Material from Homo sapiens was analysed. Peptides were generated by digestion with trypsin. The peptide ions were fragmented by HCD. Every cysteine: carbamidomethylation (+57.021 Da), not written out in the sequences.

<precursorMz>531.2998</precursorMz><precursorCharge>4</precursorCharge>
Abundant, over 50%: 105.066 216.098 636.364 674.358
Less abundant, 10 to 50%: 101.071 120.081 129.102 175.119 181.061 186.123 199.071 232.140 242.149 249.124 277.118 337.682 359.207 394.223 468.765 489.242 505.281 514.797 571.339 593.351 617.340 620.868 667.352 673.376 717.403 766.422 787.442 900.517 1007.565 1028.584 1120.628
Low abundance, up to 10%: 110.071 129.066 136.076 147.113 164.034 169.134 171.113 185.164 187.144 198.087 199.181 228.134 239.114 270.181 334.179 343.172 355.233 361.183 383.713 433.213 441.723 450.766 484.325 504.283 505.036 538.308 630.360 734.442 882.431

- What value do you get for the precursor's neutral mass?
  Using (m/z − 1.00728) × 4, the mass is 2121.170 Da.

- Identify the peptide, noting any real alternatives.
  1. SQEGRPVQVIGALIGKQEGR: 0.99

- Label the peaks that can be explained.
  {"101.071": "immonium Q", "129.066": "internal GA", "171.113": "internal IG", "175.119": "y1", "186.123": "internal GK", "198.087": "b2-H2O", "199.071": "b2-NH3", "216.098": "b2", "228.134": "internal VQ", "232.140": "y2", "242.149": "internal IGA", "270.181": "internal VIG", "337.682": "y6++", "343.172": "y3-H2O", "355.233": "internal IGAL", "361.183": "y3", "394.223": "y7++", "433.213": "b8-NH3++", "441.723": "b8++", "450.766": "y8++", "489.242": "y4", "514.797": "y10++", "571.339": "y11++", "593.351": "y17+++", "617.340": "y5", "620.868": "y12++", "636.364": "y18+++", "674.358": "y6", "734.442": "y14++", "787.442": "y7", "900.517": "y8", "1028.584": "y10"}

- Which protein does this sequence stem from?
  COP9 signalosome complex subunit 6 (COPS6, Q7L5N1), residues 60 to 79.

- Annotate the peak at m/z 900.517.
  m/z 900.517 is labelled y8, which refers to the last 8 residues (LIGKQEGR), charge 1+.